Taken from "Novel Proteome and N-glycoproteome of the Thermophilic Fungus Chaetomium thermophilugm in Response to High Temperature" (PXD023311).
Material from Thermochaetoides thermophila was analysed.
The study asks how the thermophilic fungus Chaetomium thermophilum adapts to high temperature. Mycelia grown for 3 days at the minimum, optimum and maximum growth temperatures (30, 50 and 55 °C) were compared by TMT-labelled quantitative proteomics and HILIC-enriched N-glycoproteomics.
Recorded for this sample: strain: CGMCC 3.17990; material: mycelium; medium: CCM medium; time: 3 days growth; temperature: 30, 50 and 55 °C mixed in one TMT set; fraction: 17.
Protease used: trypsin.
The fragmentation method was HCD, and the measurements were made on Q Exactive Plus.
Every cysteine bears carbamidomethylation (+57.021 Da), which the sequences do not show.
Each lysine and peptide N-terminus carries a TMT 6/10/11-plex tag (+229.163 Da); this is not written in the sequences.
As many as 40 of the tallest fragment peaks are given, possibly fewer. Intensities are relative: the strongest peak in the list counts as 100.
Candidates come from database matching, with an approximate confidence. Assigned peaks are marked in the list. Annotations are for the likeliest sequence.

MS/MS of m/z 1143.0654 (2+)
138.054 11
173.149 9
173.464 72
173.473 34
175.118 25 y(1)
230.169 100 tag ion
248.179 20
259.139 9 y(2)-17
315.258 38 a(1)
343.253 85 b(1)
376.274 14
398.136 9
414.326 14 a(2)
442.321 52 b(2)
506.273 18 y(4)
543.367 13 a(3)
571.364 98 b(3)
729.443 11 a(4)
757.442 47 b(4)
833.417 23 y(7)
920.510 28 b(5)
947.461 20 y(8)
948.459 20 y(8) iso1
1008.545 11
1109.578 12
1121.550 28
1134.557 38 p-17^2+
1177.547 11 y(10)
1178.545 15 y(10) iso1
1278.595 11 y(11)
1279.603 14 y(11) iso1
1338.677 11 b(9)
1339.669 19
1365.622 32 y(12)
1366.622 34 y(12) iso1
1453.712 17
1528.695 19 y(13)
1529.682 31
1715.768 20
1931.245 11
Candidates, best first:
  LVEWYSTTENPTEMVTR [confident]
Modifications: only the fixed ones; Calculated mass: 2284.1248 Da; Matched intensity: 71%; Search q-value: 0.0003; Organism: Chaetomium thermophilum; Neutral mass: 2284.116 Da; Order not shown by the fragments: T8-E9, P11-E13, M14-T16